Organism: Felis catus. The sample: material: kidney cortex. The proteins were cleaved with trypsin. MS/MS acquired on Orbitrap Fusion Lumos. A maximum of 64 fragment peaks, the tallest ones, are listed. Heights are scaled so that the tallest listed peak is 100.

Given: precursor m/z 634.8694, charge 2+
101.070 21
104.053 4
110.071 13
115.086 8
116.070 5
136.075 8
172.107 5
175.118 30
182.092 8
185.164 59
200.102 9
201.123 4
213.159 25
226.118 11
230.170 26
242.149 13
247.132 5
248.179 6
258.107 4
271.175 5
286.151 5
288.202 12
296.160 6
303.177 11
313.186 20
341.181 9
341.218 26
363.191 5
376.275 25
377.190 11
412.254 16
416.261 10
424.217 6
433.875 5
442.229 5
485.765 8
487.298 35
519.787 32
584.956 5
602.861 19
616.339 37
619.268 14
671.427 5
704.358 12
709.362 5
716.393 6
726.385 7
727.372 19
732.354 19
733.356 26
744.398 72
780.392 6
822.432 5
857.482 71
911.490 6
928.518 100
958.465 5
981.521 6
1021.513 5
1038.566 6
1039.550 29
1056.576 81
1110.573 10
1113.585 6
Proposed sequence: VIQALQEALQR
Posterior probability: 99%
Alternative assignments: -
Monoisotopic mass: 1267.7248 Da | Mass error: -0.5 ppm | Matched intensity: 69% | Cleavages seen: 9 of 10 | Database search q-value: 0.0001 | From protein: Alanine--glyoxylate aminotransferase (AGXT, P41689) | Residues: 398-408 | Taxon: Felis catus | Precursor neutral mass: 1267.724 Da | Stretches of unproven order: V1-I2
Explained peaks: Imm-Q (101.070) | internal QA-CO (172.107) | y1 (175.118) | a2 (185.164) | internal QA (200.102) | b2 (213.159) | internal IQ (242.149) | internal QE (258.107) | y2-NH3 (286.151) | y2 (303.177) | internal IQA (313.186) | b3 (341.218) | b4 (412.254) | y3 (416.261) | internal ALQE (442.229) | y4 (487.298) | y9-H2O^2 (519.787) | y5 (616.339) | y6-H2O (726.385) | y6-NH3 (727.372) | y6 (744.398) | y7 (857.482) | y8-NH3 (911.490) | y8 (928.518) | y9-H2O (1038.566) | y9-NH3 (1039.550) | y9 (1056.576)